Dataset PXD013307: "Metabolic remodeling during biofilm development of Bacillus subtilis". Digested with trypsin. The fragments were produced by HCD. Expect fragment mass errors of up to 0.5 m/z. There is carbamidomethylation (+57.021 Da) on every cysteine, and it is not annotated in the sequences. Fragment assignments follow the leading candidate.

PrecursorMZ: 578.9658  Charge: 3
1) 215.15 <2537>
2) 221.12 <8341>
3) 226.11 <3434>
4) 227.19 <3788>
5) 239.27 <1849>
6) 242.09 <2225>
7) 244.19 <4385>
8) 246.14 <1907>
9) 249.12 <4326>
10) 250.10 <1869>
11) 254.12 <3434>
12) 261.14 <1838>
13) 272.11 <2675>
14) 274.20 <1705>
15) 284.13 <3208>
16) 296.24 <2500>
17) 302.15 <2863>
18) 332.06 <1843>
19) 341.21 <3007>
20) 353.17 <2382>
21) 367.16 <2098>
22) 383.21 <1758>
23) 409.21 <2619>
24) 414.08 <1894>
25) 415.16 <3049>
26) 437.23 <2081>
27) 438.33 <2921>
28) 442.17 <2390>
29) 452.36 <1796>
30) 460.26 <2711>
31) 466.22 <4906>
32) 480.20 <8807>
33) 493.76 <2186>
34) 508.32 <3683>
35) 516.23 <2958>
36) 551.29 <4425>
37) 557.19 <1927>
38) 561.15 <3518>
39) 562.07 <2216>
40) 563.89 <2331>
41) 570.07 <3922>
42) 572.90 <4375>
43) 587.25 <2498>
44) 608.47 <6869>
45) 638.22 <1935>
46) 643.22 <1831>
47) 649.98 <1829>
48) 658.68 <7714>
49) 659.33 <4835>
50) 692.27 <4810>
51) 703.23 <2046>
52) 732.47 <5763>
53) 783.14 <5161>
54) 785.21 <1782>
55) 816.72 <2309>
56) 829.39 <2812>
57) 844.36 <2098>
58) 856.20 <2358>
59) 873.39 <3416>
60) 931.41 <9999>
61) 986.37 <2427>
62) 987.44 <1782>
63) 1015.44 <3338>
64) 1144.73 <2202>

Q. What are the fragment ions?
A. 244.19 a3; 246.14 y2; 254.12 b3-H2O; 272.11 b3; 409.21 y3; 415.16 y7^2; 480.20 y4; 508.32 y9^2; 561.15 y5-H2O; 563.89 y10-H2O^2; 608.47 y11^2; 658.68 y12^2; 692.27 y6; 732.47 y13^2; 783.14 y14^2; 829.39 y7; 1015.44 y9

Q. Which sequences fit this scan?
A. GITFTAEGEHLVAYAR
Confidence: confident
Other candidates: n/a